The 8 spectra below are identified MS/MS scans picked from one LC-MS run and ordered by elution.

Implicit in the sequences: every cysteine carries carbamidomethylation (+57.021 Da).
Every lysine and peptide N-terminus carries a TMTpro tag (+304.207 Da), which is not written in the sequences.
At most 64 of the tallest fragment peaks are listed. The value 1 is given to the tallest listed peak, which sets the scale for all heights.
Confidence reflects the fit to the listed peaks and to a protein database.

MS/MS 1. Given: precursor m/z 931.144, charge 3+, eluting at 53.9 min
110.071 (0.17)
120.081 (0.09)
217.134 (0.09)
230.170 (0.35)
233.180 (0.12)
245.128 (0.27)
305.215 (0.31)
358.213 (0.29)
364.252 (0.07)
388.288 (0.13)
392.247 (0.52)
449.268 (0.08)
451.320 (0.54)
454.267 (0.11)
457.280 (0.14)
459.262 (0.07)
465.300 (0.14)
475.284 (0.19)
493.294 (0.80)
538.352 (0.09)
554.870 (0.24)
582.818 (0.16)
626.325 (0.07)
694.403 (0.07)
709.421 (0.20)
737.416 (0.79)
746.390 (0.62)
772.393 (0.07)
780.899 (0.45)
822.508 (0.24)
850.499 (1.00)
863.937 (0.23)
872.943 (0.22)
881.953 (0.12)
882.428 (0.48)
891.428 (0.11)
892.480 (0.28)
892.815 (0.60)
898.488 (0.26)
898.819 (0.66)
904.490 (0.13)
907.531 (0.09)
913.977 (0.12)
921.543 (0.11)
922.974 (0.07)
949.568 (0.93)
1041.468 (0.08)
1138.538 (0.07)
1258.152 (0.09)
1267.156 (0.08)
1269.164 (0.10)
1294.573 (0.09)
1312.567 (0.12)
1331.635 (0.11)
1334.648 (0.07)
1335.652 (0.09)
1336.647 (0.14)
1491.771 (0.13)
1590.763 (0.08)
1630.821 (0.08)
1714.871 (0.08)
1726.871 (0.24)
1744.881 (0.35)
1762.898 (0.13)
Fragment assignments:
- 120.081: F immonium
- 217.134: int PF-CO
- 245.128: int PF
- 305.215: intact tag
- 358.213: int PFI
- 364.252: a1
- 392.247: b1
- 451.320: y1
- 454.267: y5 2+
- 457.280: int PFIV
- 459.262: int TPFI
- 465.300: a2
- 475.284: b2-H2O
- 493.294: b2
- 582.818: y7 2+
- 694.403: y3
- 709.421: a4
- 737.416: b4
- 746.390: y10 2+
- 780.899: y11-H3PO4 2+
- 822.508: a5
- 850.499: b5
- 872.943: y13-H3PO4 2+
- 898.488: parent-H3PO4 3+
- 898.819: parent-H3PO4 3+ isotope
- 907.531: y5
- 949.568: b6
- 1491.771: y10
- 1744.881: y13-H3PO4
ID: STPFIVPSS[Phospho]PTEQEGRQDK (prob. 95%)
Observed mass: 2790.410 Da

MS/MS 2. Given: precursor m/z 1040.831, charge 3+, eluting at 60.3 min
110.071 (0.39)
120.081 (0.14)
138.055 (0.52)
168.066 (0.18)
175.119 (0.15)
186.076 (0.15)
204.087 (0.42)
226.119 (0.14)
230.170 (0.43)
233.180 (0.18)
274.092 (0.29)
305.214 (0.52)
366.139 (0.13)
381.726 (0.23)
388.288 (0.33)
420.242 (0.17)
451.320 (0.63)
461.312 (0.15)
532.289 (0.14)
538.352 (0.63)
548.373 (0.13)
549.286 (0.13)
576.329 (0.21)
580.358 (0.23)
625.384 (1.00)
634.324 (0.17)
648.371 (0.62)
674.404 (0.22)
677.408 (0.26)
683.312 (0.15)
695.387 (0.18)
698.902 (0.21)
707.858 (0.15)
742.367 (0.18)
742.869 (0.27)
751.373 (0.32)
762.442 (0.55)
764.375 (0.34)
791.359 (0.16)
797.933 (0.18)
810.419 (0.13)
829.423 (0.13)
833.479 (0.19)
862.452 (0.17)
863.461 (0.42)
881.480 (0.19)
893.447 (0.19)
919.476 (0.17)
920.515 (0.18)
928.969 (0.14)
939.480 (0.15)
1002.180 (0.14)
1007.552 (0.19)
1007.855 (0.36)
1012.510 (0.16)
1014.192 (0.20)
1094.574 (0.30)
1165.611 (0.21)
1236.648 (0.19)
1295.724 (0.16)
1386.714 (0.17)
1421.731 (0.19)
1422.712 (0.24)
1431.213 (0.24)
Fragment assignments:
- 110.071: H immonium
- 120.081: F immonium
- 305.214: intact tag
- 381.726: y4 2+
- 451.320: y1
- 461.312: b1
- 538.352: y2
- 625.384: y3
- 634.324: b8-H3PO4 2+
- 677.408: b3-H3PO4
- 683.312: b8 2+
- 707.858: b9-H3PO4 2+
- 751.373: b10-H3PO4 2+
- 762.442: y4
- 791.359: b10-H2O 2+
- 829.423: b12-H3PO4 2+
- 833.479: y5
- 863.461: b5-H3PO4
- 893.447: b13-H3PO4 2+
- 920.515: y6
- 928.969: b14-H3PO4 2+
- 1007.552: y7
- 1007.855: parent-H3PO4 3+
- 1094.574: y8
- 1165.611: y9
- 1236.648: y10
- 1421.731: y12
ID: RFS[Phospho]ADEQFFSVGQAASSSAHSSK as its M+1 isotope (prob. 85%)
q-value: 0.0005
Observed mass: 3119.471 Da (M+1 peak)

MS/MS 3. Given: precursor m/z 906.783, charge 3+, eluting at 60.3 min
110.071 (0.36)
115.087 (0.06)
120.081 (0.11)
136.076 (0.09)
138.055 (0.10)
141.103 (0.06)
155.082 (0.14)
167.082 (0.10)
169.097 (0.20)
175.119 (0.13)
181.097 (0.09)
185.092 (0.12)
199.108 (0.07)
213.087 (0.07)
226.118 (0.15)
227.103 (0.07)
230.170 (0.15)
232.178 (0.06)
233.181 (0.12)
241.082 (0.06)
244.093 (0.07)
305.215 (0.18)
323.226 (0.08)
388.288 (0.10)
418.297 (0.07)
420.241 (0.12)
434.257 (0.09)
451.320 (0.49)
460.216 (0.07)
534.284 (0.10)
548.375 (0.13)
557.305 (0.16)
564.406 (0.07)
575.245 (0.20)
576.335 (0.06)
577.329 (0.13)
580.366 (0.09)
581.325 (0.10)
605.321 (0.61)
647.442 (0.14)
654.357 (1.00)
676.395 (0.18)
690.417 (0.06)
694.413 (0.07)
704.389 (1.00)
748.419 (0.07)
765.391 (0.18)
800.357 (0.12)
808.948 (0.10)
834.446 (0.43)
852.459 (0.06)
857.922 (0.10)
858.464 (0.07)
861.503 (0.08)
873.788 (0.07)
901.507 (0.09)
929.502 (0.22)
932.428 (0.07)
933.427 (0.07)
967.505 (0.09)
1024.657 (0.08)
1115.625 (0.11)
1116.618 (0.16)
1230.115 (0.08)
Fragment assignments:
- 120.081: F immonium
- 141.103: int AP-CO
- 155.082: int PG
- 167.082: int PS-H2O
- 169.097: int AP
- 175.119: y1
- 185.092: int PS
- 213.087: int DP
- 226.118: int PGA
- 244.093: int QD
- 305.215: intact tag
- 420.241: b1
- 460.216: int PSFQ
- 534.284: b2
- 557.305: y5
- 575.245: int PSFQD
- 577.329: a3
- 605.321: b3
- 654.357: y6
- 676.395: a4
- 704.389: b4
- 834.446: y8-H3PO4
- 858.464: b6
- 901.507: a7
- 929.502: b7
- 932.428: y8
- 933.427: y8 isotope
- 1115.625: y11-H3PO4
ID: DNAVPGAPSFQDPAIPT[Phospho]PPPSTR as its M+2 isotope (prob. 95%)
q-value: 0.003
Observed mass: 2717.327 Da (M+2 peak)

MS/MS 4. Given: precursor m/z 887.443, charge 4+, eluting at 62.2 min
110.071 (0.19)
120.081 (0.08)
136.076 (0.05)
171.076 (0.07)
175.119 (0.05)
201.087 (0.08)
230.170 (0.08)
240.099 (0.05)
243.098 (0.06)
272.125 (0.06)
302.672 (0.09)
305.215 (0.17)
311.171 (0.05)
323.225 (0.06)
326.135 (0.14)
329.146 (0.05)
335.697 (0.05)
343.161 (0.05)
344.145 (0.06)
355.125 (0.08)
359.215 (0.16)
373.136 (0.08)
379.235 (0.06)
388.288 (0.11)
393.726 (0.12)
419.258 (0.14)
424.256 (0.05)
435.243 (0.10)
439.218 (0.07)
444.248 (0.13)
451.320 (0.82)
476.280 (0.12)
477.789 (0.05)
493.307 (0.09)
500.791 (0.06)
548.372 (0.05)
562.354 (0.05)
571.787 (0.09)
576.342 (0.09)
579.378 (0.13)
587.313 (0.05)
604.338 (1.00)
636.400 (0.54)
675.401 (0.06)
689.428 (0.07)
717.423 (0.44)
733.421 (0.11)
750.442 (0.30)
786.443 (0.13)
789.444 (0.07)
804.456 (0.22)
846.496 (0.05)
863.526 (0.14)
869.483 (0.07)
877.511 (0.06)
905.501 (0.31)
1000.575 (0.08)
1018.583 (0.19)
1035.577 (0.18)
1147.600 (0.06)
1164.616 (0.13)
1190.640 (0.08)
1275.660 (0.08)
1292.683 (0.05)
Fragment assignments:
- 201.087: int AE
- 272.125: int N[Deamidated]GV
- 305.215: intact tag
- 329.146: int AEQ
- 343.161: int DLN
- 355.125: int EQD-H2O
- 373.136: int EQD
- 419.258: b1
- 451.320: y1
- 476.280: b2
- 562.354: y2-NH3
- 576.342: a3
- 579.378: y2
- 587.313: b3-NH3
- 604.338: b3
- 636.400: y3
- 689.428: a4
- 717.423: b4
- 733.421: y4-NH3
- 750.442: y4
- 786.443: b5-H2O
- 804.456: b5
- 846.496: y5-NH3
- 863.526: y5
- 877.511: a6
- 905.501: b6
- 1000.575: b7-H2O
- 1018.583: b7
- 1035.577: y7
- 1147.600: y8-NH3
- 1164.616: y8
- 1190.640: b9
- 1275.660: y9-NH3
- 1292.683: y9
ID: NGQLSTIN[Deamidated]GVAEQDELS[Phospho]LQEGDLNGQK (prob. 90%)
Observed mass: 3545.743 Da

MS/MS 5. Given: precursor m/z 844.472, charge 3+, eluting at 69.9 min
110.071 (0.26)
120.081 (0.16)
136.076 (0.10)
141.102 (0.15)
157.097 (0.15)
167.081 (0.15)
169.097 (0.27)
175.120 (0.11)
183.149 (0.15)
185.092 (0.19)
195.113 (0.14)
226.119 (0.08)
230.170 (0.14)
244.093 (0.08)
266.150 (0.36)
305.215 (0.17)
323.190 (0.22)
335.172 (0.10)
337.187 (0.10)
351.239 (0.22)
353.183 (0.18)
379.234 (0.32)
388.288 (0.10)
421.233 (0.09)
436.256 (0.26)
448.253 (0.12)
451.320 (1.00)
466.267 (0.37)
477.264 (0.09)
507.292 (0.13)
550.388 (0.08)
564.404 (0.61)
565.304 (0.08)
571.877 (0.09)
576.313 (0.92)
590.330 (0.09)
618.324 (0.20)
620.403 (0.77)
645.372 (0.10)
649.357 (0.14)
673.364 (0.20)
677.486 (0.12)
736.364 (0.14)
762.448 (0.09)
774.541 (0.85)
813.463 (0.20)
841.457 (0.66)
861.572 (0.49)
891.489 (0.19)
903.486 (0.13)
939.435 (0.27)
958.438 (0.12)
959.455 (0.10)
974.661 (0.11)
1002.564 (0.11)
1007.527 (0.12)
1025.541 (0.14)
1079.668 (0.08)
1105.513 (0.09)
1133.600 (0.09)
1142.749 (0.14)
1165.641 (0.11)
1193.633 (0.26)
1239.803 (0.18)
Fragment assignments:
- 141.102: int PA-CO
- 157.097: int PS-CO
- 167.081: int PS-H2O
- 169.097: int PA
- 185.092: int PS
- 195.113: int PP
- 266.150: int PPA
- 305.215: intact tag
- 337.187: int APPA
- 353.183: int PAPS
- 379.234: int PPAI
- 436.256: b1
- 451.320: y1
- 466.267: int PPAIS
- 507.292: b2
- 564.404: y2
- 571.877: y8 2+
- 576.313: b3-H3PO4
- 620.403: y9 2+
- 673.364: b4-H3PO4
- 677.486: y3
- 774.541: y4
- 841.457: b6-H3PO4
- 861.572: y5
- 939.435: b6
- 974.661: y6
- 1025.541: b8-H3PO4
- 1105.513: b8-H2O
- 1142.749: y8
- 1193.633: b10-H3PO4
- 1239.803: y9
ID: MAS[Phospho]PPAPSPAPPAISPIIK as its M+1 isotope (prob. 99%)
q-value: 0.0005
Observed mass: 2530.394 Da (M+1 peak)

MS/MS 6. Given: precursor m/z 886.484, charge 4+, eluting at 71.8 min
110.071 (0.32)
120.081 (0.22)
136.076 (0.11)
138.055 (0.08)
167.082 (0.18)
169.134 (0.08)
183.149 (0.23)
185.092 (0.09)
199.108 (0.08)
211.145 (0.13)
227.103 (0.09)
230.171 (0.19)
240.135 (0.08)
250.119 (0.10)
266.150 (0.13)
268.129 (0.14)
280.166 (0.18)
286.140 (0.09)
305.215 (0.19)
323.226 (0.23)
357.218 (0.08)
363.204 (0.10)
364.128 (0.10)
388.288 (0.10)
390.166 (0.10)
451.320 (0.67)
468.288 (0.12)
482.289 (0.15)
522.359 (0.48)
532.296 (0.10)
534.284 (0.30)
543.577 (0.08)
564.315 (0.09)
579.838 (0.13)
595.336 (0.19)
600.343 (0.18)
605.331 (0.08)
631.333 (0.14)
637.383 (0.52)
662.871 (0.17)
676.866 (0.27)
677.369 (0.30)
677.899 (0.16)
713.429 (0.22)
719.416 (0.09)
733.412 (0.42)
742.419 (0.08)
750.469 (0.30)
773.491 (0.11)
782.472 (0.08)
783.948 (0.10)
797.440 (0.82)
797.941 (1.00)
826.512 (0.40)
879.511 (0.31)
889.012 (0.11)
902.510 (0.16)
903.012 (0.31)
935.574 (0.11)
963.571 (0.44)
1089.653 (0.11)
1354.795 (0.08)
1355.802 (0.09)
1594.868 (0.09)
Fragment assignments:
- 110.071: H immonium
- 136.076: Y immonium
- 167.082: int PS-H2O
- 183.149: int PL-CO
- 185.092: int PS
- 199.108: int TP
- 211.145: int PL
- 227.103: int PE
- 268.129: int PST-H2O
- 286.140: int PST
- 305.215: intact tag
- 357.218: b4 2+
- 364.128: int PVS[Phospho]
- 390.166: int PEY
- 451.320: y1
- 482.289: b6 2+
- 522.359: y2
- 564.315: b12 3+
- 579.838: y8-H3PO4 2+
- 595.336: b8 2+
- 600.343: b3
- 637.383: y3
- 676.866: b9 2+
- 677.369: b9 2+ isotope
- 677.899: y10-H3PO4 2+
- 713.429: b4
- 733.412: b10 2+
- 750.469: y4
- 797.440: b11 2+
- 797.941: b11 2+ isotope
- 826.512: b5
- 879.511: y5
- 902.510: b13 2+
- 903.012: b13 2+ isotope
- 935.574: a6
- 963.571: b6
- 1089.653: y7
- 1354.795: y10-H3PO4
- 1355.802: y10-H3PO4 isotope
ID: TGHILHPEYLQPLPSTPVS[Phospho]PIELDAK as its M+2 isotope (prob. 98%)
Observed mass: 3541.907 Da (M+2 peak)

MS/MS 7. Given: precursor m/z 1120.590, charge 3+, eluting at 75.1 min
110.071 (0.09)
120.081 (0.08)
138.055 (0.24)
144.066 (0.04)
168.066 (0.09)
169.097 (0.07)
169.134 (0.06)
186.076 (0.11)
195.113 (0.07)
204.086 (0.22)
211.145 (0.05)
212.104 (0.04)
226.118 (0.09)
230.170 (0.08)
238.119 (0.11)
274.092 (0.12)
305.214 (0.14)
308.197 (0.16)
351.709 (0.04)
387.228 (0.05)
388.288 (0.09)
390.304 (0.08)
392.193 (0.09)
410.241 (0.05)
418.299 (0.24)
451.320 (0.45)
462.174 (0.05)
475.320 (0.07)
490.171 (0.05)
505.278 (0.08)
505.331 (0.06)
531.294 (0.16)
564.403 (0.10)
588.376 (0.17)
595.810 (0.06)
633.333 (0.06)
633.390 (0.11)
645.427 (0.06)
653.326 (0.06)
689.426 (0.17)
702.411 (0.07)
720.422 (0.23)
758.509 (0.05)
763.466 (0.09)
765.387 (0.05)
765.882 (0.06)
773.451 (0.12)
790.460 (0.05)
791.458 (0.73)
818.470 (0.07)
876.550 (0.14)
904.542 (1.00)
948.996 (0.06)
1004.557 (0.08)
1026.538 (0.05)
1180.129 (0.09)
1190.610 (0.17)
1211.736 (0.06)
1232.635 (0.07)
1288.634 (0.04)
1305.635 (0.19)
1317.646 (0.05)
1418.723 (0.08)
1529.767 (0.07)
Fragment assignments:
- 110.071: H immonium
- 169.097: int PA
- 195.113: int PP
- 211.145: int LP
- 305.214: intact tag
- 308.197: int LPP
- 390.304: a1
- 410.241: int PAIQ
- 418.299: b1
- 451.320: y1
- 490.171: int PGS[Phospho]PA
- 505.331: b2
- 588.376: y2
- 595.810: y7 2+
- 633.390: b3
- 653.326: y8 2+
- 689.426: y3
- 702.411: b4-H2O
- 720.422: b4
- 763.466: a5
- 765.387: y10-NH3 2+
- 773.451: b5-H2O
- 791.458: b5
- 818.470: y4
- 876.550: a6
- 904.542: b6
- 948.996: y14-H3PO4 2+
- 1004.557: y5
- 1190.610: y7
- 1211.736: b9
- 1305.635: y8
- 1418.723: y9
- 1529.767: y10-NH3
ID: ISQSALPPLPGS[Phospho]PAIQIN[Deamidated]GEWETHK (prob. 90%)
Observed mass: 3358.748 Da

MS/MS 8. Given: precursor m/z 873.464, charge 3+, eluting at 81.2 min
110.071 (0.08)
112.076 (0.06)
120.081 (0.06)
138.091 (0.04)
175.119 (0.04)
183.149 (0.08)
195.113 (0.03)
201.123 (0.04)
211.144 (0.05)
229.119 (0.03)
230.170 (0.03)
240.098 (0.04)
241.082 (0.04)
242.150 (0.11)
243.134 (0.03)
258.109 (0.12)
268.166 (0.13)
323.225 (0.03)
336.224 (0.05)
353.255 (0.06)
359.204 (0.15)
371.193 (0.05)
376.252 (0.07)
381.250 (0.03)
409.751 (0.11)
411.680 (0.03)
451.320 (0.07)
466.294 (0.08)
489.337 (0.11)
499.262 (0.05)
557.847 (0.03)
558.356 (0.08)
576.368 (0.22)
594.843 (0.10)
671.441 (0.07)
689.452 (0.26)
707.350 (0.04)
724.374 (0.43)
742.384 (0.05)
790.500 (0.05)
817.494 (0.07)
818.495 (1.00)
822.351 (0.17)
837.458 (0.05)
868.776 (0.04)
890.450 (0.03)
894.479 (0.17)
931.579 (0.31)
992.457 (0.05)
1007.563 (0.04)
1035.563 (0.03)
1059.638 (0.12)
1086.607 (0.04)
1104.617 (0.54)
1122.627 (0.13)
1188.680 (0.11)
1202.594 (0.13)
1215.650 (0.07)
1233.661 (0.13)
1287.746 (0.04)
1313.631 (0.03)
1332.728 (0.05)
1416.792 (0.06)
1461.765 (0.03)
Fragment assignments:
- 175.119: y1
- 183.149: int PL-CO
- 201.123: int LS
- 211.144: int PL
- 229.119: int EV
- 240.098: int QE-H2O
- 242.150: int LQ
- 243.134: int LE
- 258.109: int QE
- 268.166: int PLG
- 359.204: y3
- 371.193: int ELQ
- 376.252: b1
- 381.250: int PLGL
- 411.680: y7 2+
- 489.337: b2
- 499.262: y5-H3PO4
- 558.356: b3-H2O
- 576.368: b3
- 671.441: b4-H2O
- 689.452: b4
- 707.350: y13-NH3 2+
- 724.374: y7-H3PO4
- 790.500: a5
- 818.495: b5
- 822.351: y7
- 837.458: y8-H3PO4
- 894.479: y9-H3PO4
- 931.579: b6
- 992.457: y9
- 1007.563: y10-H3PO4
- 1059.638: b7
- 1104.617: y11-H3PO4
- 1188.680: b8
- 1202.594: y11
- 1233.661: y12-H3PO4
- 1287.746: b9
- 1313.631: y12-H2O
- 1332.728: y13-H3PO4
- 1416.792: b10
- 1461.765: y14-H3PO4
ID: ALSLELQEVEPLGLPQAS[Phospho]PSR (prob. 99%)
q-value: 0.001
Observed mass: 2617.370 Da

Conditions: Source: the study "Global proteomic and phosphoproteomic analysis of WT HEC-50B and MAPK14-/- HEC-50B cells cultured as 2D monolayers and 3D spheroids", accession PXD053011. organism=Homo sapiens. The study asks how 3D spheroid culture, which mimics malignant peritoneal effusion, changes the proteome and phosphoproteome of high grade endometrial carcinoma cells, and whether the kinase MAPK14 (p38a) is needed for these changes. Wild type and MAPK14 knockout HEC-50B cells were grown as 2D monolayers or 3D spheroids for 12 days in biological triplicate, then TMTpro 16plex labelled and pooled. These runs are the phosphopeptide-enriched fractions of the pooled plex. Experimental condition: strain: HEC-50B; material: cells; time: 12 days culture; extract: phosphopeptides (Fe-NTA enrichment); mixed conditions: wild type and MAPK14 knockout, 2D monolayer and 3D spheroid; fraction: 4. Protein cleavage by trypsin. Spectra were recorded on Orbitrap Exploris 480 using HCD fragmentation.